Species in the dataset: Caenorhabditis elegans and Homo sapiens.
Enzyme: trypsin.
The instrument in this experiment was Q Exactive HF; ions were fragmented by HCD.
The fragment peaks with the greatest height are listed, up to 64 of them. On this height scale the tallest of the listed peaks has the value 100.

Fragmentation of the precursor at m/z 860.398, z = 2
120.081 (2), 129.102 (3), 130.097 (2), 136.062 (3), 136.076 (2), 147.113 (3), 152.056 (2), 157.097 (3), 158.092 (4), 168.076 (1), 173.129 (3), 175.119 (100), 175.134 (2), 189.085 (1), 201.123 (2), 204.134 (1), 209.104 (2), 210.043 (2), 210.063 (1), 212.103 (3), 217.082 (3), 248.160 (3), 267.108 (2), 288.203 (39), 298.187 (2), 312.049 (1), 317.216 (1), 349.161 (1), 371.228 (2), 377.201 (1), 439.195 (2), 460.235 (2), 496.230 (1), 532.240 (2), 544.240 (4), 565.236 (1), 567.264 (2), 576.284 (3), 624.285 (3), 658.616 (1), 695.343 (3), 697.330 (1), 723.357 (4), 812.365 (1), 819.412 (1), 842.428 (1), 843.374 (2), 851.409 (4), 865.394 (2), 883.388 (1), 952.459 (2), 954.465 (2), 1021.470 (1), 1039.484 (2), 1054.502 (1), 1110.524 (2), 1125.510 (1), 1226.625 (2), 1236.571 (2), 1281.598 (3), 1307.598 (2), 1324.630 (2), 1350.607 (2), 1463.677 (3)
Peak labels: 120.081 is imm. F | 129.102 is a2 | 157.097 is b2 | 158.092 is y1-NH3 | 175.119 is y1 | 189.085 is internal-TS | 212.103 is internal-PN | 288.203 is y2 | 349.161 is internal-PNH | 439.195 is y3 | 496.230 is internal-PNHF | 576.284 is b6 | 624.285 is internal-PNHFQ | 723.357 is b7 | 851.409 is b8 | 952.459 is b9 | 1021.470 is b10-H2O | 1039.484 is b10 | 1110.524 is b11 | 1281.598 is b13
Match: GVAPNHFQTSAGNC[Trioxidation]LR
Match confidence: fairly confident
Mods: trioxidation on C14; Theoretical neutral mass: 1718.7795 Da; Explained intensity: 68%; Cleavages seen: 10 of 15; Species: Caenorhabditis elegans; Observed mass: 1718.781 Da